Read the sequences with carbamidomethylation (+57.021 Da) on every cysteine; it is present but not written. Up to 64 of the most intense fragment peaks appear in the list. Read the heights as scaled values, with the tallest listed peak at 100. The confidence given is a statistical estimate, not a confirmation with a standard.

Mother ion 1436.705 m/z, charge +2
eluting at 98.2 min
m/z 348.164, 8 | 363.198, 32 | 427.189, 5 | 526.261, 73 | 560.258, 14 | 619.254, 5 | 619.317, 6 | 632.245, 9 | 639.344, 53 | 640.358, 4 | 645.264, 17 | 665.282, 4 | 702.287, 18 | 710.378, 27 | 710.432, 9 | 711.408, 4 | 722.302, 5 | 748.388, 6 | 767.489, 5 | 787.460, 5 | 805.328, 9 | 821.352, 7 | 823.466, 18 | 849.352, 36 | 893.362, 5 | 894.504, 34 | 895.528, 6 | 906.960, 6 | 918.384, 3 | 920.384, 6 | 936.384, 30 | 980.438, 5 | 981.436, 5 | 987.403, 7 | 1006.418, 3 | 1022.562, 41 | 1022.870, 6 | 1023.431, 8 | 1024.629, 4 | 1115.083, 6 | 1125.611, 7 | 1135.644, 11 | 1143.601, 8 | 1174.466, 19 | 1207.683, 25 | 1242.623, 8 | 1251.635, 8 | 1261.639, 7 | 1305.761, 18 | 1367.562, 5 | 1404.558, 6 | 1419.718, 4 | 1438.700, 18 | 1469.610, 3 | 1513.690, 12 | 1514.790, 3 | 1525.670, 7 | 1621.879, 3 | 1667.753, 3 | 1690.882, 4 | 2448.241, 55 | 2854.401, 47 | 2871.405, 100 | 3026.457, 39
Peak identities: 363.198 -> y3 +STR; 526.261 -> y4 +Y; 639.344 -> y5 +L; 710.378 -> y6 +A; 823.466 -> y7 +L; 894.504 -> y8 +A; 1022.562 -> y9 +Q; 1135.644 -> y10 +L; 1305.761 -> y12 +VA; 2448.241 -> y23; 645.264 -> b6; 702.287 -> b7 +G; 849.352 -> b8 +F; 936.384 -> b9 +S; 1367.562 -> b13; 1251.635 -> y24-NH3 2+; 918.384 -> b9-H2O; 821.352 -> a8
Proposed peptide: (-17.03)-QQNAYGGFSSTQDTVVALQALALYSTR
Confidence: 99%
Formula: C126H194N34O43 | Theoretical neutral mass: 2871.4039 Da | Backbone bonds with an ion: 15 of 26 | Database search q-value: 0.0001 | Precursor neutral mass: 2871.395 Da | Order not shown by the fragments: Q1-A4, Y5-G6, S10-D13, T14-V15, V16-A17, S25-R27

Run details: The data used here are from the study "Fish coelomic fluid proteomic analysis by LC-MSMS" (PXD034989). The proteins underwent trypsin digestion. Acquired on timsTOF Pro.